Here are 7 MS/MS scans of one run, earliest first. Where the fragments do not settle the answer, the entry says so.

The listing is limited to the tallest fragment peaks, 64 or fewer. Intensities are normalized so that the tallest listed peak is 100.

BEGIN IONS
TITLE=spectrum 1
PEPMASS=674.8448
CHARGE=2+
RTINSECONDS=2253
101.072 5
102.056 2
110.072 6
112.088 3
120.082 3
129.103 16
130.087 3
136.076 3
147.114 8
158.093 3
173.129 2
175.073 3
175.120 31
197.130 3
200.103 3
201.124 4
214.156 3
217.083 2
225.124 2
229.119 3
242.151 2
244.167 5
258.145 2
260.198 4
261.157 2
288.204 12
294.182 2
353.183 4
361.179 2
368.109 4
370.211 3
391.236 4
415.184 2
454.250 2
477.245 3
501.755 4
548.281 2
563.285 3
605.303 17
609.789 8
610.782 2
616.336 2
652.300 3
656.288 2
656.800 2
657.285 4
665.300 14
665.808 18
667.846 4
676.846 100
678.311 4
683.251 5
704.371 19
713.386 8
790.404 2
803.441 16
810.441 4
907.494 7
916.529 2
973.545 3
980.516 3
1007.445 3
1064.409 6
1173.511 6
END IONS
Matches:
1. SSSNGLVVGAGGTSR [very high]
Matched intensity: 23%
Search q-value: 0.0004
From protein: Pentafunctional AROM polypeptide (ARO1, Q5AME2)
Protein's organism: Candida albicans
Interpreted peaks: {"R-NH3 immonium": 112.088, "y1-NH3": 158.093, "b2": 175.073, "y1": 175.120, "y5": 477.245, "y6": 548.281, "y7": 605.303, "y8": 704.371, "y9": 803.441, "y10": 916.529, "y11": 973.545}

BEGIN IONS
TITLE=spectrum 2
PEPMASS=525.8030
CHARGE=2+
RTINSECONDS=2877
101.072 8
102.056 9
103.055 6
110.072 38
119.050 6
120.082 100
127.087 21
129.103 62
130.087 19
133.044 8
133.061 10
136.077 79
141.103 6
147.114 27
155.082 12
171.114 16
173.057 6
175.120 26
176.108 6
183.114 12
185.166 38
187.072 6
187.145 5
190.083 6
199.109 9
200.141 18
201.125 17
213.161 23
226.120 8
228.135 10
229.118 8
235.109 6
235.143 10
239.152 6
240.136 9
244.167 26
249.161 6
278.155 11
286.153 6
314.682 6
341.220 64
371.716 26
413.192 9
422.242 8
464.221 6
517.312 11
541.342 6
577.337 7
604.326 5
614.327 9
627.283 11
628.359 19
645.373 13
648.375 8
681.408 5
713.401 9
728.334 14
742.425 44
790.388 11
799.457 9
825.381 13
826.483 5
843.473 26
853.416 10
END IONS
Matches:
1. GPNQISLPPK [very high]
Matched intensity: 23%
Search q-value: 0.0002
From protein: Malate synthase (MLS1, Q5APD2)
Protein's organism: Candida albicans
Interpreted peaks: {"Q immonium": 101.072, "a2": 127.087, "y1-H2O": 129.103, "y1-NH3": 130.087, "y1": 147.114, "b2": 155.082, "y2": 244.167, "y3": 341.220, "y5": 541.342}

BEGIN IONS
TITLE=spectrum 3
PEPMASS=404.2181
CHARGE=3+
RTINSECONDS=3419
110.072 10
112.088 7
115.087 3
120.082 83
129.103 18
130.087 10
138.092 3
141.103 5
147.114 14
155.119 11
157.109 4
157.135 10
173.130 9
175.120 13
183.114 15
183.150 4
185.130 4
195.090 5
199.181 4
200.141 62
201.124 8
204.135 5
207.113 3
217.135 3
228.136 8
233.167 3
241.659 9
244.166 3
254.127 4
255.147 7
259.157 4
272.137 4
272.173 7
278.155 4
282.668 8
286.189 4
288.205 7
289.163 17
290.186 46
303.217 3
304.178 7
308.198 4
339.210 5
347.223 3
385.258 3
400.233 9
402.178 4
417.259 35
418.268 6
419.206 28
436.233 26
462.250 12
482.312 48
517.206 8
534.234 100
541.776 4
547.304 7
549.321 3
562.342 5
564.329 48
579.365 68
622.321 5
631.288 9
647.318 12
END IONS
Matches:
1. RFDDLFNRK [very high]
Matched intensity: 45%
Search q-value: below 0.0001
Interpreted peaks: {"R-NH3 immonium": 112.088, "F immonium": 120.082, "y1-H2O": 129.103, "y1-NH3": 130.087, "y1": 147.114, "y4²⁺": 282.668, "y2-NH3": 286.189, "y2": 303.217, "b2": 304.178, "y5²⁺": 339.210, "y3-NH3": 400.233, "b3-NH3": 402.178, "y3": 417.259, "b3": 419.206, "b4-NH3": 517.206, "b4": 534.234, "y4-NH3": 547.304, "y4": 564.329, "b5": 647.318}

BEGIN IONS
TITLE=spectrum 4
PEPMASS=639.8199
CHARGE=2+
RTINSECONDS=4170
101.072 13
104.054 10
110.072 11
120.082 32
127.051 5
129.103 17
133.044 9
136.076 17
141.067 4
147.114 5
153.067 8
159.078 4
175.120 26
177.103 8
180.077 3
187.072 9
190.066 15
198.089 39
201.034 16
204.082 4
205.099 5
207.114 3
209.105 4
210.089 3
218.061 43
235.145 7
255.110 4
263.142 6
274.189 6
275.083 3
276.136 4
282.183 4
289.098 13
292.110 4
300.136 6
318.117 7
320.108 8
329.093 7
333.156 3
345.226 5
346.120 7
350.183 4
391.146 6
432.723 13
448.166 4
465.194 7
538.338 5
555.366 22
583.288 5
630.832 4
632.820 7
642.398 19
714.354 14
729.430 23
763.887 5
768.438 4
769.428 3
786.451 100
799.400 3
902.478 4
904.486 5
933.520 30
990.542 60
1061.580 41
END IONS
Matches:
1. GC(+57.02)AGFGSSPLAVR [very high]
Matched intensity: 61%
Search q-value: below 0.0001
From protein: ferric-chelate reductase (NADPH) (CAALFM_C700430WA, A0A1D8PQM2)
Protein's organism: Candida albicans
Interpreted peaks: {"F immonium": 120.082, "C(cam) immonium": 133.044, "y1": 175.120, "GF-CO internal": 177.103, "a2": 190.066, "GF internal": 205.099, "b2": 218.061, "y2": 274.189, "AGF internal": 276.136, "PLA internal": 282.183, "b3": 289.098, "AGFG internal": 333.156, "y3": 345.226, "b4": 346.120, "y5-NH3": 538.338, "y5": 555.366, "y6": 642.398, "y7": 729.430, "y8-H2O": 768.438, "y8-NH3": 769.428, "y8": 786.451, "y9": 933.520, "y10": 990.542, "y11": 1061.580}

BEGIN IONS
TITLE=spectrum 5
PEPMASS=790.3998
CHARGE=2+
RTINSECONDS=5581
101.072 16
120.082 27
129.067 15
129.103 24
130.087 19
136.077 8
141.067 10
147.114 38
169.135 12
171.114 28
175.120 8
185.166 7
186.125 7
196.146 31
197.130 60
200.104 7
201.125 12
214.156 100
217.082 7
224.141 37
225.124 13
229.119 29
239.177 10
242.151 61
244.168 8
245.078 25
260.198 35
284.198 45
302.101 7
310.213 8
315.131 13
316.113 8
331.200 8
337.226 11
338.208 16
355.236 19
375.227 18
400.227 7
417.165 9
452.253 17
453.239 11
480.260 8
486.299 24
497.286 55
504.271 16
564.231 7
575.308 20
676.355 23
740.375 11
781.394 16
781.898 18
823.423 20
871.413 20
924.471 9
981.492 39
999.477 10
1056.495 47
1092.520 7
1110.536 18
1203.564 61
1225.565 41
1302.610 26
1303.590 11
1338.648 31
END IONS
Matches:
1. QLIDEGTFTAEDIK [very high]
Matched intensity: 59%
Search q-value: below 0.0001
From protein: 2-oxoglutarate dehydrogenase, mitochondrial (KGD1, A0A1D8PJ26)
Protein's organism: Candida albicans
Interpreted peaks: {"a1": 101.072, "F immonium": 120.082, "y1-H2O": 129.103, "y1-NH3": 130.087, "y1": 147.114, "ID-CO internal": 201.125, "a2": 214.156, "DE-CO internal": 217.082, "b2-H2O": 224.141, "b2-NH3": 225.124, "ID internal": 229.119, "b2": 242.151, "DE internal": 245.078, "y2": 260.198, "DEG internal": 302.101, "AED internal": 316.113, "b3-H2O": 337.226, "b3-NH3": 338.208, "b3": 355.236, "y3": 375.227, "TAED internal": 417.165, "b4-H2O": 452.253, "b4-NH3": 453.239, "y4": 504.271, "y5": 575.308, "y6": 676.355, "precursor-H2O²⁺": 781.394, "precursor-H2O²⁺ isotope": 781.898, "y7": 823.423, "y8": 924.471, "y9": 981.492, "y10-H2O": 1092.520, "y10": 1110.536, "y11": 1225.565, "y12": 1338.648}

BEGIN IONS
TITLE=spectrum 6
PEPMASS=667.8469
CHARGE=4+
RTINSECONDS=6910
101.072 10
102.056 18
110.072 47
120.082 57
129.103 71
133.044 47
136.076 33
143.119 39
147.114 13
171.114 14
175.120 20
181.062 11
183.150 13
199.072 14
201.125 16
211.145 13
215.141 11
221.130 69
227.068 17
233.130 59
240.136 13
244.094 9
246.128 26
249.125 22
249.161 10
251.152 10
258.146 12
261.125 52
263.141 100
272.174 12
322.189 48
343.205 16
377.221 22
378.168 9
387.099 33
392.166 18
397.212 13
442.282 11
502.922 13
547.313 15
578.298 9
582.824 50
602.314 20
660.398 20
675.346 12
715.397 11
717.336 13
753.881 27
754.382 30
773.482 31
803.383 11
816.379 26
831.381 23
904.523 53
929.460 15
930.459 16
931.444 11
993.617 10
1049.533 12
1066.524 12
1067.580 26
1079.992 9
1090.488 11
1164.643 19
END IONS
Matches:
1. TFEFKPLGEIPETLHIHNQDFR [high]
Matched intensity: 31%
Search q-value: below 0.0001
From protein: Uncharacterized protein (CAALFM_C109520CA, Q5APE9)
Protein's organism: Candida albicans
Interpreted peaks: {"Q immonium": 101.072, "E immonium": 102.056, "H immonium": 110.072, "F immonium": 120.082, "y1": 175.120, "a2": 221.130, "b2": 249.125, "y2": 322.189, "b3": 378.168, "PLGE internal": 397.212, "y12³⁺": 502.922, "PETLH internal": 578.298, "y12²⁺": 753.881, "y12²⁺ isotope": 754.382, "y6": 816.379, "y7": 929.460, "y7 isotope": 930.459, "b9": 1049.533, "y8": 1066.524}
Likely also present: AVPYMLITEGIK [z=2] - y1 147.114, b2 171.114, y5 547.313, y6 660.398, y7 773.482, y8 904.523, y9 1067.580, y10 1164.643

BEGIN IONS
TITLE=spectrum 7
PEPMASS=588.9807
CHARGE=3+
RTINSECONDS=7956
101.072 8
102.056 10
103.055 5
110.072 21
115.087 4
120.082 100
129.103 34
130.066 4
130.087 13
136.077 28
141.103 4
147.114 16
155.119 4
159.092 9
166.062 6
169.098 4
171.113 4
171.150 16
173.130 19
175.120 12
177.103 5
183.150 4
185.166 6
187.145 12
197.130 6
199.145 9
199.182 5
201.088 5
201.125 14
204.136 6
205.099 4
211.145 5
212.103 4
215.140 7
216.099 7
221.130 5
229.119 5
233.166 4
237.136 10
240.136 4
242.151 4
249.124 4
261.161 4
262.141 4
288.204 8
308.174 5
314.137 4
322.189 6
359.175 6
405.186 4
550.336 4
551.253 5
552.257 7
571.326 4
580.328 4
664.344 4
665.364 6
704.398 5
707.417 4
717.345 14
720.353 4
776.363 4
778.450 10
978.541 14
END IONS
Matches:
1. QLFLSIAGFAPNEETK [low]
Interpreted peaks: {"a1": 101.072, "E immonium": 102.056, "F immonium": 120.082, "y1-H2O": 129.103, "y1-NH3": 130.087, "y1": 147.114, "b2": 242.151, "y6²⁺": 359.175, "b5-H2O": 571.326, "y6": 717.345}

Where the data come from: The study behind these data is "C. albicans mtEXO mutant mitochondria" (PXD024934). Biological source: Candida albicans. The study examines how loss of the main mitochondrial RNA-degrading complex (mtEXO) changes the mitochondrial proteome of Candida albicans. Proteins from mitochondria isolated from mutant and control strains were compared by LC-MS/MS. Proteolytic enzyme: trypsin. Spectra were acquired by HCD fragmentation; the instrument was LTQ Orbitrap Elite.